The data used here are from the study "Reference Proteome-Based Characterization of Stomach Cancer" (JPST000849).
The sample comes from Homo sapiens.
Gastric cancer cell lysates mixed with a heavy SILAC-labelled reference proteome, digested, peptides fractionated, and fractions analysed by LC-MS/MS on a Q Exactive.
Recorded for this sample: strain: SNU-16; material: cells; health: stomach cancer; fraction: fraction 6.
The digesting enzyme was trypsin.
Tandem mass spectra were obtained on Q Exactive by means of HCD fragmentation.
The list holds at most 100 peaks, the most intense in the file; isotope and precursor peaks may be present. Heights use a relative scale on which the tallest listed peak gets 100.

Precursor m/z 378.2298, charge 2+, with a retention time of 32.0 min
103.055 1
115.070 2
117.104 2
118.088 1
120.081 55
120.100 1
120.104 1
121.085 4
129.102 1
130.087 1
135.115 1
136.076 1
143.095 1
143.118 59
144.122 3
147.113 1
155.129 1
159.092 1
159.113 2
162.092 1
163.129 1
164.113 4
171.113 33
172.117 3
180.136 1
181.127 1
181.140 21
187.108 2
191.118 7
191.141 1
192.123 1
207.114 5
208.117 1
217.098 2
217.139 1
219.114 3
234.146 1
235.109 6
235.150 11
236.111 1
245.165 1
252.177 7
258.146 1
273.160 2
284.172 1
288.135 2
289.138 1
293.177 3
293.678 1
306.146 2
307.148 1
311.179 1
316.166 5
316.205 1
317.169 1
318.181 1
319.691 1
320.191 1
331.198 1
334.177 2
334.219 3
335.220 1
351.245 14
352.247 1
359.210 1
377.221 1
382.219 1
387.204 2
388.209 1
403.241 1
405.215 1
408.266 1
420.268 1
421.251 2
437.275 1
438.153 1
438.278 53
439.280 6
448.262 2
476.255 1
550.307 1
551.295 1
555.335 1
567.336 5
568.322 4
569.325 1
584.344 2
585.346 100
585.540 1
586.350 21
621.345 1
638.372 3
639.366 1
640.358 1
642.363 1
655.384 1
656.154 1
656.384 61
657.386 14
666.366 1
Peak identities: y1 = 181.140, y2 = 252.177, y3 = 351.245, y4 = 438.278, y5 = 585.346, y5++ = 293.177, y6 = 656.384, b2 = 171.113, b3 = 318.181, b4 = 405.215, y1-H2O = 163.129, y1-NH3 = 164.113, y2-NH3 = 235.150, y3-NH3 = 334.219, y4-H2O = 420.268, y4-NH3 = 421.251, y5-H2O = 567.336, y5-NH3 = 568.322, y5-H2O++ = 284.172, y6-H2O = 638.372, y6-H2O++ = 319.691, b4-H2O = 387.204, a2 = 143.118, a4 = 377.221, internal SV-CO = 159.113, internal SV = 187.108, internal AF-CO = 191.118, internal FS-CO = 207.114, internal FS-H2O = 217.098, internal AF = 219.114, internal FS = 235.109, internal SVA = 258.146, internal AFS-H2O = 288.135, internal AFS = 306.146, internal FSV-H2O = 316.166, internal FSV = 334.177, imm(F) = 120.081, imm(F) iso1 = 121.085, a2 iso1 = 144.122, b2 iso1 = 172.117, internal AF-CO iso1 = 192.123, internal FS-CO iso1 = 208.117, internal FS iso1 = 236.111, internal AFS-H2O iso1 = 289.138, y5++ iso1 = 293.678, internal AFS iso1 = 307.148, internal FSV-H2O iso1 = 317.169, y6-H2O++ iso1 = 320.191, y3-NH3 iso1 = 335.220, y3 iso1 = 352.247, b4-H2O iso1 = 388.209, y4 iso1 = 439.280, y5-NH3 iso1 = 569.325, y5 iso1 = 586.350, y6 iso1 = 657.386
Peptide: VAFSVAR(+6)
Estimated confidence: confident, 99%
Modifications: a heavy SILAC label on R7
Monoisotopic mass: 754.4433 Da
Error: +2.3 ppm
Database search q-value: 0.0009
From protein: Large ribosomal subunit protein uL3 (RPL3, P39023)
Species: Homo sapiens